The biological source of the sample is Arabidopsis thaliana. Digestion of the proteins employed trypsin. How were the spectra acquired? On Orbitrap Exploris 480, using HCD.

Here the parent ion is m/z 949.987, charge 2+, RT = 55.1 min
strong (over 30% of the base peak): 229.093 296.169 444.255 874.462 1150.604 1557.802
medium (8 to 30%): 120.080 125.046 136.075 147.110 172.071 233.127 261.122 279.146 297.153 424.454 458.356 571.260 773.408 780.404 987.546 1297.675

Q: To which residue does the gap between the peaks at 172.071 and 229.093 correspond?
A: The match is glycine (G): gap 57.022, residue mass 57.021.

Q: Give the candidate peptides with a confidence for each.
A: {"GNGIPYFYLTTLDPTAR": "99%"}

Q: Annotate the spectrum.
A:
  444.26 y4
  773.41 y7
  874.46 y8
  987.55 y9
  1150.60 y10
  1297.68 y11
  1557.80 y13
  172.07 b2
  229.09 b3
  233.13 internal PY-CO
  261.12 internal PY
  120.08 imm(F)
  136.08 imm(Y)

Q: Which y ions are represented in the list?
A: y4, y7, y8, y9, y10, y11 and y13.

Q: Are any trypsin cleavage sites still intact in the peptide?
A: None.

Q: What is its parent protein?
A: (thale cress) hypothetical protein (AT9943_LOCUS6359, A0A7G2E854), residues 293 to 309 (shared; other genes: 1).